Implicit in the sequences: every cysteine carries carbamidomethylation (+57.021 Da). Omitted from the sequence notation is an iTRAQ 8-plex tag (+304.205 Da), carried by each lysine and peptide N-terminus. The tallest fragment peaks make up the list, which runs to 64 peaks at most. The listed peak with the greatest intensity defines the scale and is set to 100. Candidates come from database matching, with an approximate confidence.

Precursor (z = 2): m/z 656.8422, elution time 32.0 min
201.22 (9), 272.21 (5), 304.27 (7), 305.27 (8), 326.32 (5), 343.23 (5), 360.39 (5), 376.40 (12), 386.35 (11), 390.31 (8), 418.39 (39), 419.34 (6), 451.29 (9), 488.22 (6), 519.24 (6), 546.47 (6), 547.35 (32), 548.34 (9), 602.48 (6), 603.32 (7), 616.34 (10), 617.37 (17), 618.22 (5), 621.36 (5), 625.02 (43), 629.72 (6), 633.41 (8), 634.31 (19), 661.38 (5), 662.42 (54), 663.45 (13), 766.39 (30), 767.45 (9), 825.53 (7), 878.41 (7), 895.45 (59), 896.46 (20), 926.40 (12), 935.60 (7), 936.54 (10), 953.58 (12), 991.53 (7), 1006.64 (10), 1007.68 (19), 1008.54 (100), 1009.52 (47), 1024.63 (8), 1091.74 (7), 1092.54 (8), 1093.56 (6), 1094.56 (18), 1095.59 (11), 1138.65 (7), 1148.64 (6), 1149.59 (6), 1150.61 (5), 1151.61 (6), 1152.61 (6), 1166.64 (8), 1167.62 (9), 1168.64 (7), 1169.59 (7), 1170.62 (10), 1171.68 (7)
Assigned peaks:
y3: 360.39
y4: 488.22
y5(2+): 326.32
y6: 766.39
y7: 895.45
b1: 418.39
b2: 547.35
b3: 662.42
b4: 825.53
b5: 953.58
b6: 1024.63
b7: 1138.65
y2-NH3: 272.21
y3-NH3: 343.23
y5-H2O: 633.41
y7-NH3: 878.41
b5-H2O: 935.60
b5-NH3: 936.54
b6-H2O: 1006.64
a1: 390.31
y5-NH3 or a3: 634.31
b1 13C: 419.34
b2 13C: 548.34
b3 13C: 663.45
y6 13C: 767.45
y7 13C: 896.46
Suggested sequence: LEDYQANR 0.99
PTMs: only the fixed ones | Chemical formula: C49[13C]7H89N16[15N]O19 | Mass error: -2.1 ppm | Matched intensity: 45% | Backbone bonds with an ion: 7 of 7 | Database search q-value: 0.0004 | Measured neutral mass: 1311.670 Da | Residues whose order the peaks leave open: none

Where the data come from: Sample from Rattus rattus. Recorded for this sample: material: INS-1E insulinoma cells; strain: INS-1E. Peptides were produced with trypsin as the protease. Data were collected with CID fragmentation on LTQ Orbitrap Velos. The fragment scans are low resolution (about ±0.5 m/z).